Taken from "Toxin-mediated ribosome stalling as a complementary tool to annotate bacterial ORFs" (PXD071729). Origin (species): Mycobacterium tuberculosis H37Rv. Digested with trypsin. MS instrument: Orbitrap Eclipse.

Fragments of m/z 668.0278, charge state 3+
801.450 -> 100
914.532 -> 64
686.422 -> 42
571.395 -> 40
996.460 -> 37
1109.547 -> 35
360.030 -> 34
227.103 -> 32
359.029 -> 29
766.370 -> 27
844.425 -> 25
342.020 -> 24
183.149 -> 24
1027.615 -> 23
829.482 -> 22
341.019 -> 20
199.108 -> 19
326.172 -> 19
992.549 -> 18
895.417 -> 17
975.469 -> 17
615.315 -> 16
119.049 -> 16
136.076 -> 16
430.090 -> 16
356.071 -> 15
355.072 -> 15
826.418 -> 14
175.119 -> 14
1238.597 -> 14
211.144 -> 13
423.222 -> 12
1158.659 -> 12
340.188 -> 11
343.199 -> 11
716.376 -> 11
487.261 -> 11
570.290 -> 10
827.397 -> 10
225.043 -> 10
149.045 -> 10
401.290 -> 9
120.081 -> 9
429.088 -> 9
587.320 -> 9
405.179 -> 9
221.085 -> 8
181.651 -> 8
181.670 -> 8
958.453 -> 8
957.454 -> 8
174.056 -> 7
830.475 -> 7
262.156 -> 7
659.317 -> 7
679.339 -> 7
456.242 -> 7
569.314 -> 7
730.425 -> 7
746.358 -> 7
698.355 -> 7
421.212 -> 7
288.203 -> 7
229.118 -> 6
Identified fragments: 175.119 y1 +R; 288.203 y2 +L; 401.290 y3 +L; 571.395 y5 +GI; 686.422 y6 +D; 801.450 y7 +D; 914.532 y8 +I; 1027.615 y9 +L; 1158.659 y10 +M; 587.320 b5; 844.425 b7 +EQ; 975.469 b8 +M; 423.222 b4-NH3; 569.314 b5-H2O; 570.290 b5-NH3; 698.355 b6-H2O; 826.418 b7-H2O; 827.397 b7-NH3; 957.454 b8-H2O; 183.149 int. PI-CO; 199.108 int. TP; 211.144 int. PI; 229.118 int. ID; 405.179 int. FEQ; 615.315 int. PIFEQ; 746.358 int. PIFEQM; 120.081 imm F; 958.453 b8-H2O M+1
Rank 1: QTPIFEQMLIDDGILLR [near certain]
Mods: none | Elemental formula: C90H148N22O27S | Theoretical neutral mass: 2001.0605 Da | Error: +0.5 ppm | Intensity explained: 49% | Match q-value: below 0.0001 | Protein's organism: Mycobacterium tuberculosis | Precursor neutral mass: 2001.062 Da | Order not shown by the fragments: Q1-F5, E6-Q7, G13-I14